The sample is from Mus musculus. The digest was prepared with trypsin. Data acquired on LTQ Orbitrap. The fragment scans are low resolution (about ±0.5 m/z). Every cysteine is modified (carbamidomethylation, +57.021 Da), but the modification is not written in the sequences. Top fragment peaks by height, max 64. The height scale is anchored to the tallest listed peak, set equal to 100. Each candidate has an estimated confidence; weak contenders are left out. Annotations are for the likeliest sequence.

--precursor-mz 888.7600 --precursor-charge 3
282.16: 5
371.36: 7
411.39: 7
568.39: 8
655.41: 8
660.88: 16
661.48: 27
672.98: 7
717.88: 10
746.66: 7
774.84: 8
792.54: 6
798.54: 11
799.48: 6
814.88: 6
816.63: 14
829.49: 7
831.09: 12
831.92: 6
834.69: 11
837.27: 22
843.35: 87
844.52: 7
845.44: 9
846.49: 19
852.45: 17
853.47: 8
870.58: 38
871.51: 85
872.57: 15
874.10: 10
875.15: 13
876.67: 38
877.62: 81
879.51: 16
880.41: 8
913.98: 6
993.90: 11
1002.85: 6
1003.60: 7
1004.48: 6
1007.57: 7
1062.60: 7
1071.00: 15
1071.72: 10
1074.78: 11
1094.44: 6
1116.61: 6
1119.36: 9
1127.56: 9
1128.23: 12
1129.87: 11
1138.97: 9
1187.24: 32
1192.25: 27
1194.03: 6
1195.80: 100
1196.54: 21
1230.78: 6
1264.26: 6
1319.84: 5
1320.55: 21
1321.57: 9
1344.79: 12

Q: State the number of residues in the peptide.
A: A total of 23 residues.

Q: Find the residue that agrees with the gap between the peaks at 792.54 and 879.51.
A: Observed difference: 86.97. Matching residue: serine (S). Residue mass: 87.03.

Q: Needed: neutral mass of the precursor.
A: 2663.258 Da, the result of (m/z minus 1.00728) times 3.

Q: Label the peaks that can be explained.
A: {"y21^2+": 1195.80, "y22^3+": 843.35, "b8-18": 871.51, "y5": 661.48, "b21^2+": 1192.25, "y11": 1320.55, "y11^2+": 660.88, "y7": 879.51, "b19^2+": 1071.00, "b8-18 iso1": 872.57, "b12": 1344.79, "y19^2+": 1074.78, "y12^2+": 717.88, "b20^2+": 1127.56, "y20^2+": 1138.97, "y11 iso1": 1321.57, "y13^2+": 774.84, "y7 iso1": 880.41, "b12^2+": 672.98, "b9": 1003.60, "b3-18": 371.36, "y3": 411.39, "b15^2+": 829.49, "y8": 1007.57, "b10": 1116.61, "y22^2+": 1264.26, "b18^2+": 1002.85, "b11": 1230.78, "y9": 1094.44, "y6": 792.54, "y2": 282.16}

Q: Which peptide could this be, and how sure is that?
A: HHNQSTAINLNNPESQSMHLETR[Label:13C(6)], probability 0.99

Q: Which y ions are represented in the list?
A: y2, y3, y5, y6, y7, y8, y9, y11, y12, y13, y19, y20, y21 and y22.

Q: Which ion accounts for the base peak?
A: The peak at m/z 1195.80 is y21^2+: the last 21 residues (NQSTAINLNNPESQSMHLETR), charge 2+.